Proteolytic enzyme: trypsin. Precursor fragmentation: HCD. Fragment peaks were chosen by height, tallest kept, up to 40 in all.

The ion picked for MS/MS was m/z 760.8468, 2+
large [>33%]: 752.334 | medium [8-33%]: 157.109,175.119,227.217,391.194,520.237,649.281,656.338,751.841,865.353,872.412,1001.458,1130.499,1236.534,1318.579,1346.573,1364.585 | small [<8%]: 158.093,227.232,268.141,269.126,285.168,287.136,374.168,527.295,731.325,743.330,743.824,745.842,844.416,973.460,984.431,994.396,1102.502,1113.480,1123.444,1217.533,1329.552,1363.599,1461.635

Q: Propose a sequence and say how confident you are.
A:
* RQLEESEEESQ(+0.98)R, 0.99

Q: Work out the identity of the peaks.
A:
* 157.11 = y1-H2O
* 158.09 = y1-NH3
* 175.12 = y1
* 268.14 = b2-NH3
* 285.17 = b2
* 287.14 = y2-NH3
* 374.17 = y3-NH3
* 391.19 = y3
* 520.24 = y4
* 527.30 = b4
* 649.28 = y5
* 656.34 = b5
* 751.84 = p-H2O²⁺
* 752.33 = p-NH3²⁺
* 844.42 = a7
* 865.35 = y7
* 872.41 = b7
* 973.46 = a8
* 984.43 = b8-NH3
* 994.40 = y8
* 1001.46 = b8
* 1102.50 = a9
* 1113.48 = b9-NH3
* 1123.44 = y9
* 1130.50 = b9
* 1217.53 = b10
* 1236.53 = y10
* 1318.58 = a11
* 1329.55 = b11-NH3
* 1346.57 = b11
* 1364.59 = y11

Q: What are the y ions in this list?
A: y1, y3, y4, y5, y7, y8, y9, y10 and y11.